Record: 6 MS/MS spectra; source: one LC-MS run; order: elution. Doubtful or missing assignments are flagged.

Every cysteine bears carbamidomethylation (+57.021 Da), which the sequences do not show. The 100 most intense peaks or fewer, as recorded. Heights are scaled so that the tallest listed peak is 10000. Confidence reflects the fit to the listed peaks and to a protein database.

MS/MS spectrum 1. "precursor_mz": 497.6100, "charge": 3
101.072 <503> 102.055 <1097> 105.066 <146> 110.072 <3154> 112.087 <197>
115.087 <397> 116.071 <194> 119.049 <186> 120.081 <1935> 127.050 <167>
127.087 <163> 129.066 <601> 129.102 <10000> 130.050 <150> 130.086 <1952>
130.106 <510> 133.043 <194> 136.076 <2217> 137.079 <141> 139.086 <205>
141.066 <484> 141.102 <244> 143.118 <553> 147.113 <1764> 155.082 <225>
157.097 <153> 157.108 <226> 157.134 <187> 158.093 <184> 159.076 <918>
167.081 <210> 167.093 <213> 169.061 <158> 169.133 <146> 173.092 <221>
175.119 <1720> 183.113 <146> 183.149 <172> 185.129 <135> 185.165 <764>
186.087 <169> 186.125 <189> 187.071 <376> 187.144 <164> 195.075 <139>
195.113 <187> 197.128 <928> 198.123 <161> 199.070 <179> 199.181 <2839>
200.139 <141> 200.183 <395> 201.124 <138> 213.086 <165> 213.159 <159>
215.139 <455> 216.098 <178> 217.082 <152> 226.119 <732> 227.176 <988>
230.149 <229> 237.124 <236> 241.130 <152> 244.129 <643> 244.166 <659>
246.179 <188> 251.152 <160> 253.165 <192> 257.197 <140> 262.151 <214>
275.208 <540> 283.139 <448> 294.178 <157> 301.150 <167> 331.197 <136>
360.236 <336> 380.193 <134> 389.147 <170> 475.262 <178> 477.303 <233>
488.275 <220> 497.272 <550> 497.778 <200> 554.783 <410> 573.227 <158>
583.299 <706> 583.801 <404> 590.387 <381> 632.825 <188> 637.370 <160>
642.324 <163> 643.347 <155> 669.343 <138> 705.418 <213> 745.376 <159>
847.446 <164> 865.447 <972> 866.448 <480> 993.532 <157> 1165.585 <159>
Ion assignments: 147.113 -> y1, 275.208 -> y2, 477.303 -> y4, 590.387 -> y5, 705.418 -> y6, 865.447 -> y7, 993.532 -> y8, 554.783 -> y9++, 1165.585 -> y10, 583.299 -> y10++, 632.825 -> y11++, 227.176 -> b2, 129.102 -> y1-H2O, 130.086 -> y1-NH3, 257.197 -> y2-H2O, 230.149 -> y4-H2O++, 847.446 -> y7-H2O, 488.275 -> y8-H2O++, 199.181 -> a2, 301.150 -> GN[Deamidated]K internal, 331.197 -> TTK internal, 389.147 -> CDL internal, 133.043 -> imm C(cam), 130.106 -> y1-H2O isotope, 200.183 -> a2 isotope, 583.801 -> y10++ isotope, 866.448 -> y7 isotope
Proposed peptide: LLVGN[Deamidated]KCDLTTKK (confidence 90%)
Elemental formula: C64H115N17O21S
Monoisotopic mass: 1489.8174 Da
Organism: Homo sapiens
Stretches of unproven order: none

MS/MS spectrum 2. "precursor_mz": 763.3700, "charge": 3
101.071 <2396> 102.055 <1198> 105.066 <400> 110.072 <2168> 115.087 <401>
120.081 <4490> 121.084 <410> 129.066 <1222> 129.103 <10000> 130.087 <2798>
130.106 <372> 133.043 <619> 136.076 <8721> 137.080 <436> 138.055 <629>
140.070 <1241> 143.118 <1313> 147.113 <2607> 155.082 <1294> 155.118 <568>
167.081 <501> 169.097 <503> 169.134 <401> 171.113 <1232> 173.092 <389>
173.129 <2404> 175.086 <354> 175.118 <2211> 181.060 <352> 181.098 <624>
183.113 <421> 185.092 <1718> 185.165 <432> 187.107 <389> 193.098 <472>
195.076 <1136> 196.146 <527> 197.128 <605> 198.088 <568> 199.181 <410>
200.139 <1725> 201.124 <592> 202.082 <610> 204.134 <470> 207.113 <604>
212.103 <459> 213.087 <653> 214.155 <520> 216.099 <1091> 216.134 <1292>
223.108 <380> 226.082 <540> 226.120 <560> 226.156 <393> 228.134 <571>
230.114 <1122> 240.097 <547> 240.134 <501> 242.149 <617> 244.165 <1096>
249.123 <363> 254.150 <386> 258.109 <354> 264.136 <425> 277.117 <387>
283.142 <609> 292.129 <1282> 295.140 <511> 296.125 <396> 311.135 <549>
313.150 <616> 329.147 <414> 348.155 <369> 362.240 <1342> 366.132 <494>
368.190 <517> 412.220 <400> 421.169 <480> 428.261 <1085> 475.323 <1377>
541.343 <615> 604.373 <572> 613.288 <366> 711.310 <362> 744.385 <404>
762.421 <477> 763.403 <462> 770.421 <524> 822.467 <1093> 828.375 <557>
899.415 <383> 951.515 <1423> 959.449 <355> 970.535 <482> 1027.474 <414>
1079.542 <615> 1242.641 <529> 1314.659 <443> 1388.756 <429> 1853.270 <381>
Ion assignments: 147.113 -> y1, 362.240 -> y3, 475.323 -> y4, 604.373 -> y5, 822.467 -> y7, 951.515 -> y8, 1314.659 -> y11, 230.114 -> b2, 129.103 -> y1-H2O, 130.087 -> y1-NH3, 212.103 -> b2-H2O, 213.087 -> b2-NH3, 313.150 -> b3-H2O, 412.220 -> b4-H2O, 1027.474 -> b10-H2O, 101.071 -> a1, 348.155 -> EAF internal, 102.055 -> imm E, 120.081 -> imm F, 136.076 -> imm Y, 121.084 -> imm F isotope, 130.106 -> y1-H2O isotope, 137.080 -> imm Y isotope
Proposed peptide: QTTVSNSQQAYQ[Deamidated]EAFEISKK (confidence 65%); else QTTVSNSQQ[Deamidated]AYQEAFEISKK (confidence 10%); else QTTVSNSQQAYQEAFEISKK via the M+1 peak (confidence 10%)

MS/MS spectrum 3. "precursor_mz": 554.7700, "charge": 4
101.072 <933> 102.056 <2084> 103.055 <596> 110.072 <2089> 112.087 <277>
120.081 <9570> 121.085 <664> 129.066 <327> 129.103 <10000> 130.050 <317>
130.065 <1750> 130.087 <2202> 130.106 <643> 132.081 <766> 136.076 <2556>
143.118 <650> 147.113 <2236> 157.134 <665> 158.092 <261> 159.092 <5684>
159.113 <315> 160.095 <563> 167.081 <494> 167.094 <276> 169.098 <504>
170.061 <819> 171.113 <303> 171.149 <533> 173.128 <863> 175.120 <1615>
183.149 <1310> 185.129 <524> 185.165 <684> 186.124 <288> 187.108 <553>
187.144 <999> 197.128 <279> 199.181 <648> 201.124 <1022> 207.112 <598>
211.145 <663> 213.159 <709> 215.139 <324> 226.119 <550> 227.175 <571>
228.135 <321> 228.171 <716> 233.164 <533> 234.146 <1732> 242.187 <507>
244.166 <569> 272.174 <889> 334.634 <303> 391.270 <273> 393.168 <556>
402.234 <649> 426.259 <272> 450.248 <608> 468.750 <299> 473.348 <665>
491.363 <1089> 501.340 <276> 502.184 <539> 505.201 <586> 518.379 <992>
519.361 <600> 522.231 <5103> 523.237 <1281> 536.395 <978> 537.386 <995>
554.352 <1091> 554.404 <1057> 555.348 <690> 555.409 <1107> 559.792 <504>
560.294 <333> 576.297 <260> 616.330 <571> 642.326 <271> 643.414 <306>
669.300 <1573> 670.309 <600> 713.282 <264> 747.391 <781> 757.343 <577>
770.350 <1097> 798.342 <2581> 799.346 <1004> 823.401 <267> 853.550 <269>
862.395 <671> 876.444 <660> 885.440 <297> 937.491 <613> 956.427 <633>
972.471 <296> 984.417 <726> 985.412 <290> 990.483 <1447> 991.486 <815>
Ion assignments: 147.113 -> y1, 234.146 -> y2, 169.098 -> y4+++, 747.391 -> y6, 876.444 -> y7, 990.483 -> y8, 559.792 -> y9++, 616.330 -> y10++, 522.231 -> b4, 669.300 -> b5, 798.342 -> b6, 984.417 -> b7, 129.103 -> y1-H2O, 130.087 -> y1-NH3, 972.471 -> y8-H2O, 505.201 -> b4-NH3, 770.350 -> a6, 956.427 -> a7, 242.187 -> LK internal, 102.056 -> imm E, 112.087 -> imm R-NH3, 120.081 -> imm F, 136.076 -> imm Y, 159.092 -> imm W, 121.085 -> imm F isotope, 160.095 -> imm W isotope, 523.237 -> b4 isotope, 560.294 -> y9++ isotope, 670.309 -> b5 isotope, 799.346 -> b6 isotope, 985.412 -> b7 isotope, 991.486 -> y8 isotope
Proposed peptide: RYSDFEWLKNELERDSK via the M+1 peak (confidence 90%)
Elemental formula: C98H147N27O32
Monoisotopic mass: 2214.0705 Da
Organism: Homo sapiens
Stretches of unproven order: R1-D4, L12-E13, R14-D15

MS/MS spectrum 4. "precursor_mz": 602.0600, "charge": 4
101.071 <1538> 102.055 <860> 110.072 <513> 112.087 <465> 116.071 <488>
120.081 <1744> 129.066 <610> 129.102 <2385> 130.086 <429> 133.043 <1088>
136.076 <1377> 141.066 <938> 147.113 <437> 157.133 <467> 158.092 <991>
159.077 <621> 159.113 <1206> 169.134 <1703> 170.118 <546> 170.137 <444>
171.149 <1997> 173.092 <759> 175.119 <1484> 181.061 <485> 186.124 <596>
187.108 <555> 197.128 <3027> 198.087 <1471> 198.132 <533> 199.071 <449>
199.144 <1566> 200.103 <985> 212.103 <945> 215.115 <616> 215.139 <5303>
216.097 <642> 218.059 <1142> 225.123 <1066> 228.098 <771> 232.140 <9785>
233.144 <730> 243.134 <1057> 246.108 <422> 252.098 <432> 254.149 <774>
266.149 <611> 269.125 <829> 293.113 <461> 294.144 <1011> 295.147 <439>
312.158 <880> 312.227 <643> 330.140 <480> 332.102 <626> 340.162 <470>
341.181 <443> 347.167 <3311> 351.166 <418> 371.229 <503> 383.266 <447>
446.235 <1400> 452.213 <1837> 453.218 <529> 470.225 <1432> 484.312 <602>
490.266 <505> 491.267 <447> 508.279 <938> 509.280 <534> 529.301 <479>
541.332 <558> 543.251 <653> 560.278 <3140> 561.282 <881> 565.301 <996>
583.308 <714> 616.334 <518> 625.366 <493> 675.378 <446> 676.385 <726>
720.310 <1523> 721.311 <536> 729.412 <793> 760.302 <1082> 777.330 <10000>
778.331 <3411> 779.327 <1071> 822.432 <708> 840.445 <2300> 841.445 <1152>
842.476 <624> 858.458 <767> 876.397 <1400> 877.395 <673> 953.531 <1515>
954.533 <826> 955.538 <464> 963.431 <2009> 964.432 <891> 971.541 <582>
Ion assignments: 175.119 -> y1, 232.140 -> y2, 347.167 -> y3, 446.235 -> y4, 560.278 -> y5, 720.310 -> y6, 777.330 -> y7, 876.397 -> y8, 963.431 -> y9, 243.134 -> b2, 729.412 -> b7, 858.458 -> b8, 971.541 -> b9, 158.092 -> y1-NH3, 215.115 -> y2-NH3, 330.140 -> y3-NH3, 543.251 -> y5-NH3, 760.302 -> y7-NH3, 225.123 -> b2-H2O, 312.158 -> b3-H2O, 470.225 -> b5-H2O, 583.308 -> b6-H2O, 840.445 -> b8-H2O, 953.531 -> b9-H2O, 102.055 -> a1, 215.139 -> a2, 141.066 -> GT-H2O internal, 159.077 -> GT internal, 159.113 -> SV-CO internal, 173.092 -> TA internal, 187.108 -> SV internal, 198.087 -> QS-H2O internal, 200.103 -> AQ internal, 216.097 -> QS internal, 218.059 -> GC internal, 228.098 -> SGT-H2O internal, 246.108 -> SGT internal, 332.102 -> GCN internal, 371.229 -> IKE internal, 484.312 -> IKEI internal, 101.071 -> imm Q, 112.087 -> imm R-NH3, 133.043 -> imm C(cam), 233.144 -> y2 isotope, 561.282 -> y5 isotope, 721.311 -> y6 isotope, 778.331 -> y7 isotope, 841.445 -> b8-H2O isotope, 877.395 -> y8 isotope, 954.533 -> b9-H2O isotope, 955.538 -> b9-H2O 2nd isotope, 964.432 -> y9 isotope
Proposed peptide: ELSGTIKEILGTAQSVGCNVDGR via the M+1 peak (confidence 90%)
Elemental formula: C99H170N30O37S
Monoisotopic mass: 2403.2064 Da
Organism: Homo sapiens
Stretches of unproven order: E1-L2, S3-K7, L10-Q14

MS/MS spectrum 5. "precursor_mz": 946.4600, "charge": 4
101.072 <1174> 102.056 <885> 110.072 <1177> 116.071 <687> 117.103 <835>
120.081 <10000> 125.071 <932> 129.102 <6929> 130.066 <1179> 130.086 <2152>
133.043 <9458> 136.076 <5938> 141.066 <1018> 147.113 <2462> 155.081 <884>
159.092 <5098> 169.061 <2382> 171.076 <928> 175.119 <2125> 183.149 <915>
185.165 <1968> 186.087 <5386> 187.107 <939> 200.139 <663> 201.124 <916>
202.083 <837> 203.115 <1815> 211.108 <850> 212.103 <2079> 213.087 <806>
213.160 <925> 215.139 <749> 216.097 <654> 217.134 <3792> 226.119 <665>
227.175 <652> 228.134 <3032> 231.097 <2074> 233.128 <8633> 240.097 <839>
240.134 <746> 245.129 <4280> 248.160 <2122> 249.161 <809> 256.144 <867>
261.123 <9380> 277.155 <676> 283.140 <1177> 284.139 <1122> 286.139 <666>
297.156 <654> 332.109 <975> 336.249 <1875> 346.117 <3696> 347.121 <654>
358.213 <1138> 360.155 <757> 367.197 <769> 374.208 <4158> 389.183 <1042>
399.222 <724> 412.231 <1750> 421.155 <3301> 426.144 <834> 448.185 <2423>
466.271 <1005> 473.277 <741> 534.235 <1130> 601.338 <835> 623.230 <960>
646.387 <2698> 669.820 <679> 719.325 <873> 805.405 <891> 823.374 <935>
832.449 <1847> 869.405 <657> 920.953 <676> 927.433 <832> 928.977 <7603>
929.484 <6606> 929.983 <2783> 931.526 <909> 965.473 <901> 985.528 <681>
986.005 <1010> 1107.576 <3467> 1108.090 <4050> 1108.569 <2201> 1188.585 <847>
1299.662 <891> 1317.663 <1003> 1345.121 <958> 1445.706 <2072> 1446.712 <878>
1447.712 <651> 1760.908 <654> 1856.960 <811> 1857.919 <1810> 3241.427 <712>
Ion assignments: 147.113 -> y1, 248.160 -> y2, 646.387 -> y5, 832.449 -> y7, 931.526 -> y8, 466.271 -> y8++, 1445.706 -> y12, 1856.960 -> y15, 928.977 -> y15++, 985.528 -> y16++, 1107.576 -> y18++, 186.087 -> b2, 346.117 -> b3, 719.325 -> b6, 129.102 -> y1-H2O, 130.086 -> y1-NH3, 116.071 -> y2-NH3++, 1299.662 -> y11-NH3, 169.061 -> b2-NH3, 426.144 -> b4-NH3, 286.139 -> VAD internal, 332.109 -> TDD internal, 358.213 -> PFL internal, 360.155 -> DPF internal, 374.208 -> PYI internal, 412.231 -> PWK internal, 421.155 -> CPY internal, 473.277 -> PYIV internal, 534.235 -> CPYI internal, 601.338 -> PYIVQ internal, 101.072 -> imm Q, 102.056 -> imm E, 120.081 -> imm F, 133.043 -> imm C(cam), 136.076 -> imm Y, 159.092 -> imm W, 249.161 -> y2 isotope, 347.121 -> b3 isotope, 929.484 -> y15++ isotope, 929.983 -> y15++ 2nd isotope, 1446.712 -> y12 isotope, 1447.712 -> y12 2nd isotope
Proposed peptide: ANCPYIVQFGSTDDPFLPWKEQQEVADRLETK via the M+1 peak (confidence 90%)
Elemental formula: C169H253N43O54S
Monoisotopic mass: 3780.8094 Da
Organism: Homo sapiens
Stretches of unproven order: A1-N2, P4-I6, V7-D14, P15-F16, P18-K20, E21-E24, A26-D27, R28-E30

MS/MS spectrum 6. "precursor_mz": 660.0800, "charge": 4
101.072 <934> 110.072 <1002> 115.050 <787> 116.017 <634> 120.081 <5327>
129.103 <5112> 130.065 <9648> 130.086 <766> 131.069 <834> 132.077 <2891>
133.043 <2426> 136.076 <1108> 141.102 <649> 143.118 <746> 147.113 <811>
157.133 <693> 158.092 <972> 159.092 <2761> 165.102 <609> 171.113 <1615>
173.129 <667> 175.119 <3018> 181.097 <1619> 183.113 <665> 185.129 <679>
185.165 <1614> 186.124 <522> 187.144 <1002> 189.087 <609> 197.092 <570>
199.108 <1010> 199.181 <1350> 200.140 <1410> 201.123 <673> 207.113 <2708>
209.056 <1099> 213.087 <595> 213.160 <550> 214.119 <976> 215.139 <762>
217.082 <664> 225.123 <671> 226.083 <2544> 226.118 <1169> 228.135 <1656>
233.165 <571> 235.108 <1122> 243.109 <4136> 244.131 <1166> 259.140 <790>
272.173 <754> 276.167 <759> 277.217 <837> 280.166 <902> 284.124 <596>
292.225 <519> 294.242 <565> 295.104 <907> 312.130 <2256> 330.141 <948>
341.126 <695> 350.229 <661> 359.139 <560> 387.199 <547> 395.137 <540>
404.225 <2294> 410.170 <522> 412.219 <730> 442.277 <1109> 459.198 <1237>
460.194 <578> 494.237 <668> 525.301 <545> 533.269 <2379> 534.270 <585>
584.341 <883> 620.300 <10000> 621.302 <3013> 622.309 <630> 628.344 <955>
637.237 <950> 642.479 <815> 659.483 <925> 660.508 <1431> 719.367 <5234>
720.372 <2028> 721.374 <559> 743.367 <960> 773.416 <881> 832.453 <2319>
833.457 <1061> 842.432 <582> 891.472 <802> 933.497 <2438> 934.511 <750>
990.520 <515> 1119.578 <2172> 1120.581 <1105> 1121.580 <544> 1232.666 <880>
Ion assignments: 175.119 -> y1, 276.167 -> y2, 404.225 -> y3, 533.269 -> y4, 620.300 -> y5, 719.367 -> y6, 832.453 -> y7, 933.497 -> y8, 1119.578 -> y9, 1232.666 -> y10, 243.109 -> b2, 330.141 -> b3, 637.237 -> b5, 158.092 -> y1-NH3, 259.140 -> y2-NH3, 387.199 -> y3-NH3, 226.083 -> b2-NH3, 312.130 -> b3-H2O, 459.198 -> b4-H2O, 171.113 -> PT-CO internal, 173.129 -> TV-CO internal, 181.097 -> PT-H2O internal, 183.113 -> TV-H2O internal, 185.165 -> LV-CO internal, 187.144 -> TL-CO internal, 189.087 -> SE-CO internal, 199.108 -> PT internal, 201.123 -> TV internal, 207.113 -> SF-CO internal, 213.160 -> LV internal, 215.139 -> TL internal, 217.082 -> SE internal, 235.108 -> SF internal, 244.131 -> DK internal, 341.126 -> CPT-H2O internal, 359.139 -> CPT internal, 395.137 -> SFC internal, 101.072 -> imm Q, 120.081 -> imm F, 133.043 -> imm C(cam), 159.092 -> imm W, 534.270 -> y4 isotope, 621.302 -> y5 isotope, 622.309 -> y5 2nd isotope, 720.372 -> y6 isotope, 721.374 -> y6 2nd isotope, 833.457 -> y7 isotope, 1120.581 -> y9 isotope, 1121.580 -> y9 2nd isotope
Proposed peptide: NQSFCPTVN[Deamidated]LDKLWTLVSEQTR (confidence 95%)
Elemental formula: C115H181N31O38S
Monoisotopic mass: 2636.2905 Da
Organism: Homo sapiens
Stretches of unproven order: N1-Q2, F4-C5, P6-K12

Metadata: The origin of the sample is Homo sapiens. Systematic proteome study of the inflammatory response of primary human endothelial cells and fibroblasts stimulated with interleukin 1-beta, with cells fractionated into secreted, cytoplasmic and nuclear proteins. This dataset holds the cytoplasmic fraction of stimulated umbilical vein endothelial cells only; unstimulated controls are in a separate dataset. Recorded for this sample: strain: HUVEC (primary human umbilical vein endothelial cells); material: endothelial cells; treatment: interleukin 1-beta; extract: cytoplasmic fraction; method: Q Exactive, data-dependent acquisition, label-free. The digest was prepared with trypsin. Which fragmentation method? HCD.